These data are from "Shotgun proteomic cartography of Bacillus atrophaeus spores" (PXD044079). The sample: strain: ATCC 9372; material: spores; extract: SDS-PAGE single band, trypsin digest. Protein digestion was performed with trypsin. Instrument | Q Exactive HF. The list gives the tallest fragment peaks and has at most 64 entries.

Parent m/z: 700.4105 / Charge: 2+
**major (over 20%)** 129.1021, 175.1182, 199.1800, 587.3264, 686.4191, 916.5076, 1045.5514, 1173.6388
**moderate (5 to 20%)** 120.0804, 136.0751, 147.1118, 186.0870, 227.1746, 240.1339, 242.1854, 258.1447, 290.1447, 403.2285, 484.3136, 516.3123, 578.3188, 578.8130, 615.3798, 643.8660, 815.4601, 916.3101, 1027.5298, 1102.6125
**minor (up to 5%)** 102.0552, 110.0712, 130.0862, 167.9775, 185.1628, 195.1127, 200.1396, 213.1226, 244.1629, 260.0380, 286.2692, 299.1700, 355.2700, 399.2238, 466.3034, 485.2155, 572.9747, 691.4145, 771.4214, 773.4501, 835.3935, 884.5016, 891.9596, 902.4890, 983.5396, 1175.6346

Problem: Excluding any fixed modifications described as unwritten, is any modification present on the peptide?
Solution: No modification to report.

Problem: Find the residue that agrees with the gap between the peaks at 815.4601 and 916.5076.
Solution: The observed gap, 101.0475, agrees with the residue mass of threonine (T), 101.0477.

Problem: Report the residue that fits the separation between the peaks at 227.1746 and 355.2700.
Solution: Peak-to-peak difference 128.0954; matches lysine (K), residue mass 128.0950.

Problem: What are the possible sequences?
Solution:
1. LLKETEAVILDR: 99%

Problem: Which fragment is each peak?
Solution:
| m/z | ion |
|---|---|
| 102.0552 | E immonium |
| 175.1182 | y1 |
| 199.1800 | a2 |
| 227.1746 | b2 |
| 240.1339 | KE-H2O internal |
| 242.1854 | LK internal |
| 258.1447 | KE internal |
| 290.1447 | y2 |
| 355.2700 | b3 |
| 399.2238 | y7-H2O^2 |
| 403.2285 | y3 |
| 466.3034 | b4-H2O |
| 484.3136 | b4 |
| 516.3123 | y4 |
| 578.3188 | y10-H2O^2 |
| 578.8130 | y10-NH3^2 |
| 587.3264 | y10^2 |
| 615.3798 | y5 |
| 643.8660 | y11^2 |
| 686.4191 | y6 |
| 815.4601 | y7 |
| 884.5016 | b8 |
| 916.5076 | y8 |
| 1027.5298 | y9-H2O |
| 1045.5514 | y9 |
| 1173.6388 | y10 |
Further peaks fit a co-eluting peptide: ANITVETVNQAIK/2 at m/z 700.89, with y1 147.1118, b2 186.0870, b3 299.1700, y7 773.4501, y8 902.4890, y10 1102.6125